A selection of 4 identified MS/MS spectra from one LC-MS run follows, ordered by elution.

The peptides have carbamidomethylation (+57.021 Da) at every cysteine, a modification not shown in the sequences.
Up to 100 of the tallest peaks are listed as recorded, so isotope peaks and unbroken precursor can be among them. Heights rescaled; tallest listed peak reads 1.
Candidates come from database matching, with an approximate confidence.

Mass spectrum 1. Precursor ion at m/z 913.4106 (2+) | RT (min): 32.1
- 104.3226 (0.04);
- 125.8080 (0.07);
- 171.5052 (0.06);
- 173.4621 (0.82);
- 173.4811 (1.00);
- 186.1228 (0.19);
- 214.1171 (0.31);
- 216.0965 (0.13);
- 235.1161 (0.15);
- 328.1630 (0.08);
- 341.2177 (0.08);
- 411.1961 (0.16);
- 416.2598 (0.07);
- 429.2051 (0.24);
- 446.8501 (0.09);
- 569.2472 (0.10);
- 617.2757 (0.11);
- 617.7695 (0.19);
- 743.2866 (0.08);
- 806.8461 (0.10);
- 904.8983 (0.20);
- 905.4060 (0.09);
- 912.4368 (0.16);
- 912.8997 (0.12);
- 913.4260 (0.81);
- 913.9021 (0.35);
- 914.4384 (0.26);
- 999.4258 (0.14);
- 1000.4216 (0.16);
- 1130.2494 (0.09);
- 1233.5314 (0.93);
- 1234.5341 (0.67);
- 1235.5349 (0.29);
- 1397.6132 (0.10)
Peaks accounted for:
- 186.12: a2
- 214.12: b2
- 328.16: b3
- 411.20: b4-H2O
- 429.21: b4
- 617.28: y10(2+)
- 912.90: precursor(2+)
- 999.43: y8
- 1000.42: y8 isotope
- 1233.53: y10
- 1234.53: y10 isotope
- 1235.53: y10 2nd isotope
Match: NVNTYPHSSFQSQCR selected as M+1, probability 0.90

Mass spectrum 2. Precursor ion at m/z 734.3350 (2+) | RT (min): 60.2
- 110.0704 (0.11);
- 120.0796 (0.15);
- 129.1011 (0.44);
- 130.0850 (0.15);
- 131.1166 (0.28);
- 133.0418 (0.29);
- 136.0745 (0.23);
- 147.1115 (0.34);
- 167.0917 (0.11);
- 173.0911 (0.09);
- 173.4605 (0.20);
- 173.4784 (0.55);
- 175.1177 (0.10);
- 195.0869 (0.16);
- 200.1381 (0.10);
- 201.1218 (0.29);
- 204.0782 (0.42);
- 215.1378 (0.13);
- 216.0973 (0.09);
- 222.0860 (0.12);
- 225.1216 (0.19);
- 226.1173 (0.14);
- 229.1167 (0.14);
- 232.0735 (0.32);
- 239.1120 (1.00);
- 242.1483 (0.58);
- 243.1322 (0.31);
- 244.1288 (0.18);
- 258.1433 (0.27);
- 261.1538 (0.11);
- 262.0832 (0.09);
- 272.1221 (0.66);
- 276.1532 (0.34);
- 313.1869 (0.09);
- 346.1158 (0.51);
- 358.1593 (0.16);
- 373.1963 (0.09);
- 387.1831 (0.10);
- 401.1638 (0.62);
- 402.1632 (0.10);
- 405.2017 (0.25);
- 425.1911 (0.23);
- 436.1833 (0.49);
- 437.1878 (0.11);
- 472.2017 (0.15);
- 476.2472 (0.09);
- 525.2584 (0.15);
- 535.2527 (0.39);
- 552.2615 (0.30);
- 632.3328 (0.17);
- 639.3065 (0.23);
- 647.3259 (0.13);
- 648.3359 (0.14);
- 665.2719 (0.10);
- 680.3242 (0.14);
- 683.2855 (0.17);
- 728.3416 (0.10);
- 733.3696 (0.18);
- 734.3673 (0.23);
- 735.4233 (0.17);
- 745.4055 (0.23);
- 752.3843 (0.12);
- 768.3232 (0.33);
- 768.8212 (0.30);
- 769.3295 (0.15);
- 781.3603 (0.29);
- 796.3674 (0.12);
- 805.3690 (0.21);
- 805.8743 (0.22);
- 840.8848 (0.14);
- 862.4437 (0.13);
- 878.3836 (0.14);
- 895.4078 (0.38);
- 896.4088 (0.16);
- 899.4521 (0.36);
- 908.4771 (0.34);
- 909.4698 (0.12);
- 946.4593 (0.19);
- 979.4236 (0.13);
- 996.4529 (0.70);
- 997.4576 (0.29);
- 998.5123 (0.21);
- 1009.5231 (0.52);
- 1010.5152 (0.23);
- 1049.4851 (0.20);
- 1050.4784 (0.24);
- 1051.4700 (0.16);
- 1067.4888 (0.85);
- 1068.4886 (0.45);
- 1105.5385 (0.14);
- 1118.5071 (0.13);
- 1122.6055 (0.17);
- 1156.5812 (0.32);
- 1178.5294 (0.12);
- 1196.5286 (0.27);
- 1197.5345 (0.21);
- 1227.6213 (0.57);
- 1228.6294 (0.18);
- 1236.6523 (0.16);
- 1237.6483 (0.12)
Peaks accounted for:
- 120.08: F immonium
- 129.10: y1-H2O
- 130.09: y1-NH3
- 147.11: y1
- 244.13: a2
- 258.14: y2-H2O
- 272.12: b2
- 276.15: y2
- 387.18: y3-H2O
- 401.16: b3
- 402.16: b3 isotope
- 472.20: b4
- 552.26: y4
- 680.32: y5
- 781.36: y6
- 878.38: y7-NH3
- 895.41: y7
- 896.41: y7 isotope
- 979.42: y8-NH3
- 996.45: y8
- 997.46: y8 isotope
- 1049.49: y9-H2O
- 1067.49: y9
- 1068.49: y9 isotope
- 1178.53: y10-H2O
- 1196.53: y10
- 1197.53: y10 isotope
Match: [Carbamyl]-DLEATNTQFEEK, probability 0.85; else none of these, probability 0.15

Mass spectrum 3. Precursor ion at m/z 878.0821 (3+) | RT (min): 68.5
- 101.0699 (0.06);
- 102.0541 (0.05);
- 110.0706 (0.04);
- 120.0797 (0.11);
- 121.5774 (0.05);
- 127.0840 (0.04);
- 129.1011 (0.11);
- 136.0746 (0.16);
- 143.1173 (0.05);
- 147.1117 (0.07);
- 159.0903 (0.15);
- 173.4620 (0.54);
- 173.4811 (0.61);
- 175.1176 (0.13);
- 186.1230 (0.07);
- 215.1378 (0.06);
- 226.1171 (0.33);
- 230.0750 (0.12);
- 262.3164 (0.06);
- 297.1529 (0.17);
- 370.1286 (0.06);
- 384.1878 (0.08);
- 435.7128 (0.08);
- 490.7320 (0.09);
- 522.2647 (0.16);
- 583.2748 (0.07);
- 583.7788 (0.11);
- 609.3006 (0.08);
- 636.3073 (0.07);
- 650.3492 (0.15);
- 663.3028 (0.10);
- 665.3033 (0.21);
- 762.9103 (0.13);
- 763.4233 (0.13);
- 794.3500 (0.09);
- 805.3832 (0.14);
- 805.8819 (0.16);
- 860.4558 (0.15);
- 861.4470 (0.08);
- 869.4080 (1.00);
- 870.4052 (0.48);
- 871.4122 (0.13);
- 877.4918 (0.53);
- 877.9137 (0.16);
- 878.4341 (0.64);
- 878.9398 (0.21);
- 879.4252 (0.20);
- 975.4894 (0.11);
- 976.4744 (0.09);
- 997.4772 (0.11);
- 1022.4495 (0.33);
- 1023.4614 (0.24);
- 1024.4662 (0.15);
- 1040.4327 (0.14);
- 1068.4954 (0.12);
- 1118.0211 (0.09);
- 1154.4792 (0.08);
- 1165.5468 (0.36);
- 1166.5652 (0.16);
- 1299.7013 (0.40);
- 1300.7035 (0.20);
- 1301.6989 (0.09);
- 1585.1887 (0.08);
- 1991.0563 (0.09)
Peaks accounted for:
- 101.07: Q immonium
- 102.05: E immonium
- 110.07: H immonium
- 136.07: Y immonium
- 175.12: y1
- 215.14: a2
- 297.15: internal-PAQ
- 384.19: internal-SPAQ
- 490.73: y8-NH3(2+)
- 522.26: y4
- 583.27: y10(2+)
- 583.78: y10(2+) isotope
- 609.30: y5
- 663.30: b6
- 665.30: internal-PHAMID
- 794.35: b7
- 805.38: y14(2+)
- 805.88: y14(2+) isotope
- 869.41: y7
- 870.41: y7 isotope
- 871.41: y7 2nd isotope
- 997.48: y8
- 1022.45: b9
- 1023.46: b9 isotope
- 1024.47: b9 2nd isotope
- 1068.50: y9
- 1165.55: y10
Match: LEDPHAMIDPPYSPAQPYSPSYR selected as M+1, probability 0.90

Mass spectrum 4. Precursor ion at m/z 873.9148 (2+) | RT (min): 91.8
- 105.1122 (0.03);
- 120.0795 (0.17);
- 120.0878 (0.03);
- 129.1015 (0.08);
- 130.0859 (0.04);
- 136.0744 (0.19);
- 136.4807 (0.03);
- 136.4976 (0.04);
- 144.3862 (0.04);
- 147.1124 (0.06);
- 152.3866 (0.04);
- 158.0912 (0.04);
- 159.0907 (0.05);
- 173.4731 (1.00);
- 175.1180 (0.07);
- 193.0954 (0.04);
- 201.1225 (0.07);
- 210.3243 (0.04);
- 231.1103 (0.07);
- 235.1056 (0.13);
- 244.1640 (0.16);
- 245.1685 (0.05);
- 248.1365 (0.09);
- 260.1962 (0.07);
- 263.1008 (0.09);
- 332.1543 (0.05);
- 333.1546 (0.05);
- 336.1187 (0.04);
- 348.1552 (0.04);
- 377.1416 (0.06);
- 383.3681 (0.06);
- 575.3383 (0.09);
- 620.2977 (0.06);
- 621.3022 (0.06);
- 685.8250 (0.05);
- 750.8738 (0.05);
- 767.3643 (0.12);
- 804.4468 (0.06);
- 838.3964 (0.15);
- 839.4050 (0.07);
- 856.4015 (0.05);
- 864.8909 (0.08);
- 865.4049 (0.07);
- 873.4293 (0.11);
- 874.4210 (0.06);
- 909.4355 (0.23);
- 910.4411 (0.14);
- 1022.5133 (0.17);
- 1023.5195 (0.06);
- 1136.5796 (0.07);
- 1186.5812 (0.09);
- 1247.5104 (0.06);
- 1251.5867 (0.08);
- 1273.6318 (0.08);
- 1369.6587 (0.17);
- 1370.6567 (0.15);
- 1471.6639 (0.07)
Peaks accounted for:
- 120.08: F immonium
- 136.07: Y immonium
- 158.09: y1-NH3
- 175.12: y1
- 235.11: a2
- 263.10: b2
- 348.16: internal-PSY
- 377.14: b3
- 620.30: y6
- 621.30: y6 isotope
- 767.36: y7
- 838.40: y8
- 839.41: y8 isotope
- 864.89: precursor-NH3(2+)
- 909.44: y9
- 910.44: y9 isotope
- 1022.51: y10
- 1023.52: y10 isotope
- 1369.66: y13
- 1370.66: y13 isotope
Match: DFNPSYLAAFATSGER selected as M+1, probability 0.99

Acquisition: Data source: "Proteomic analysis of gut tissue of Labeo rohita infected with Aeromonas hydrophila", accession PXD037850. Taxonomy: Labeo rohita. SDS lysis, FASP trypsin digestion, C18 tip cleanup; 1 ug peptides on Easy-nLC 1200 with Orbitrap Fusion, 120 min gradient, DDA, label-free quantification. Recorded for this sample: material: intestine tissue; treatment: vehicle (PBS injection); time: 48 hours post infection. The protein sample was treated with trypsin for digestion. MS/MS on Orbitrap Fusion, fragmentation by HCD.